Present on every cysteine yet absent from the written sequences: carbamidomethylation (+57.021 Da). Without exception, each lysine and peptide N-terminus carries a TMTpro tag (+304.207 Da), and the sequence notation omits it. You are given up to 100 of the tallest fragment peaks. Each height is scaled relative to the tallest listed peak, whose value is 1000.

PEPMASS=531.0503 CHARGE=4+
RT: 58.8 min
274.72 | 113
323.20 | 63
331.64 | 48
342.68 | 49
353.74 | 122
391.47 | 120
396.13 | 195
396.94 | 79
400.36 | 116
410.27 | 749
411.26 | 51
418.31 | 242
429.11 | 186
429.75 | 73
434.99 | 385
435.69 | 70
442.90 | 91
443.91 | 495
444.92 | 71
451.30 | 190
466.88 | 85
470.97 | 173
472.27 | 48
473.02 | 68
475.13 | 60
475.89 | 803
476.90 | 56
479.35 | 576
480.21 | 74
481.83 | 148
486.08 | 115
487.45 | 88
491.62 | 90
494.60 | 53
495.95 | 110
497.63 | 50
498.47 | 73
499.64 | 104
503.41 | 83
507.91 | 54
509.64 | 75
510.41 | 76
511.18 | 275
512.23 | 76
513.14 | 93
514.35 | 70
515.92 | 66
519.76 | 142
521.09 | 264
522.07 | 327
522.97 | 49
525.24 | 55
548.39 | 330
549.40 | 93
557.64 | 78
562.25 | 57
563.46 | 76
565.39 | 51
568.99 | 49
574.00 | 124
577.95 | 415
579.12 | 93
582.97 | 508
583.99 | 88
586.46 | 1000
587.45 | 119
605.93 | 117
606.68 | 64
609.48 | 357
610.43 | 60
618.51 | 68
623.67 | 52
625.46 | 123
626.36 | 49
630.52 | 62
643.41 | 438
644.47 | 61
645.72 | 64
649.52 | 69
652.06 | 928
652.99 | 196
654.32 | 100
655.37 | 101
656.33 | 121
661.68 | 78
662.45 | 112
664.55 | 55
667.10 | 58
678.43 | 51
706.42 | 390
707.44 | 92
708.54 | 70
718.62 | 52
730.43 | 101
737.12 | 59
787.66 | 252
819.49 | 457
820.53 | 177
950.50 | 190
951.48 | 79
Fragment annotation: y2^2+ (274.72); y7^3+ or b4^2+ (353.74); y4^2+ (400.36); b1 (418.31); y9^3+ (434.99); y5^2+ (443.91); y1 (451.30); y6^2+ (479.35); y2 (548.39); y2 isotope (549.40); b8-H2O^2+ (574.00); b8^2+ (582.97); y8^2+ (586.46); b9-H2O^2+ (609.48); b3 (649.52); y9^2+ (652.06); y3 (662.45); b4 (706.42); b4 isotope (707.44); b11^2+ (730.43); b12^2+ (787.66); b5 (819.49); b5 isotope (820.53); b6 (950.50); b6 isotope (951.48)
Peptide: LCAGIMITASHNPK (99%)
Modified residues: only the fixed ones | Molecular formula: C80[13C]14H159N21[15N]4O25S2 | Error: -0.5 ppm | Explained intensity: 46% | Bonds covered: 11 of 13 | Source protein: Phosphopentomutase (PGM2, Q96G03) | Residues: 156-169 | Taxon: Homo sapiens | Order not shown by the fragments: C2-A3, I7-T8

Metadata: The origin of the sample is Homo sapiens. Sample details: material: retina (macular punch inferior to fovea); mixed in multiplex: post-mortem interval 12 h and 18 h, 7 donors; fraction: high pH fraction 34% acetonitrile. Protease: trypsin. Fragment spectra were generated by CID and measured on Orbitrap Eclipse. Fragment masses are of low resolution, good to about 0.5 m/z.